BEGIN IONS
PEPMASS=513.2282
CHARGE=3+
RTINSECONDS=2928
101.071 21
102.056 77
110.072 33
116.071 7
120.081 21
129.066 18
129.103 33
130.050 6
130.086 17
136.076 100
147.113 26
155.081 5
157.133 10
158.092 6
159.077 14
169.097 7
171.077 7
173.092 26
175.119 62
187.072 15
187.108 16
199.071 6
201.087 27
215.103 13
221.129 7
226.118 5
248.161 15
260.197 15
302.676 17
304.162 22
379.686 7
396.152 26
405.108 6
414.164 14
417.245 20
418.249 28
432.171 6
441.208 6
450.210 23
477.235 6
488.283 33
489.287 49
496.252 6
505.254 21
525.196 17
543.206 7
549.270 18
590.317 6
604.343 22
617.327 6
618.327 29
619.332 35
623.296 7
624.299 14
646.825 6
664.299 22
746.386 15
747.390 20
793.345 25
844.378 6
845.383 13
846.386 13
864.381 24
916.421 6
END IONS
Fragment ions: 102.056 a1, 129.103 y1-18, 130.086 y1-17, 147.113 y1, 199.071 b2-18, 260.197 y2, 405.108 int(EDC[Carbamidomethyl]), 414.164 b4-18, 432.171 b4, 543.206 b5-18, 549.270 y4, 664.299 y5, 793.345 y6, 864.381 y7
Top hit: ESNTELAEDC[Carbamidomethyl]EIK
Estimated probability: 0.99
PTMs: carbamidomethylation on C10
Monoisotopic mass: 1536.6614 Da
Protein: Kininogen-1 (Kng1, O08677)
Residues: 330-342
Species: Mus musculus
Precursor neutral mass: 1536.663 Da

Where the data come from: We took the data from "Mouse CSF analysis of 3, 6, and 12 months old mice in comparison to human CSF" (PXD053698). Organisms in this study: Homo sapiens and Mus musculus. Peptides were produced with trypsin as the protease. Acquisition: HCD on Q Exactive.